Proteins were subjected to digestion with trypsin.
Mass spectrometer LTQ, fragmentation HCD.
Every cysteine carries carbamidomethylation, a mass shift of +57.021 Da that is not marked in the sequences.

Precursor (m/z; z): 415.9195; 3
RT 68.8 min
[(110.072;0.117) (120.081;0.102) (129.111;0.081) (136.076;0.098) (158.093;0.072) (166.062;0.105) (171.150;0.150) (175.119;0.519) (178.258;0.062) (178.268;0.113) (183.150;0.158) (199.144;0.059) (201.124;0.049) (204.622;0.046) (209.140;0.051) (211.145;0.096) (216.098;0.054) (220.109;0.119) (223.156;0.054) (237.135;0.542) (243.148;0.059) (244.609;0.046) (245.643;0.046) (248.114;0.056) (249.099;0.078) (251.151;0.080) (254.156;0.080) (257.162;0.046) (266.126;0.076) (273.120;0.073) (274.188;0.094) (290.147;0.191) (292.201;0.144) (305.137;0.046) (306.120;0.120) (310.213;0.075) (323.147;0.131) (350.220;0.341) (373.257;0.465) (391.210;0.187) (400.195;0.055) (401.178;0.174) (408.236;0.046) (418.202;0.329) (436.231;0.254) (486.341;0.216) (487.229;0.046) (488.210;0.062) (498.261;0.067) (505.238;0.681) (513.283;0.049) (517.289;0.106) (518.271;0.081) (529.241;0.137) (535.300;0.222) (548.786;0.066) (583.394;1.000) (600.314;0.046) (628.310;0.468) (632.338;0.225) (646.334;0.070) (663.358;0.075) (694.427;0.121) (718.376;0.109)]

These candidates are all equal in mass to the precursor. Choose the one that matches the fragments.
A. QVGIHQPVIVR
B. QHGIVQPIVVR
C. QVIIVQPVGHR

B

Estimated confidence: 0.99
Marked peaks: 110.07 (imm. H), 158.09 (y1-NH3), 171.15 (int VV-CO), 175.12 (y1), 183.15 (int PI-CO), 199.14 (int VV), 211.15 (int PI), 248.11 (b2-H2O), 249.10 (b2-NH3), 257.16 (y2-NH3), 266.13 (b2), 274.19 (y2), 292.20 (y5++), 305.14 (b3-H2O), 306.12 (b3-NH3), 310.21 (int PIV), 323.15 (b3), 373.26 (y3), 408.24 (a4), 436.23 (b4), 486.34 (y4), 517.29 (b5-H2O), 518.27 (b5-NH3), 535.30 (b5), 583.39 (y5), 646.33 (b6-NH3), 663.36 (b6), 694.43 (y6-NH3)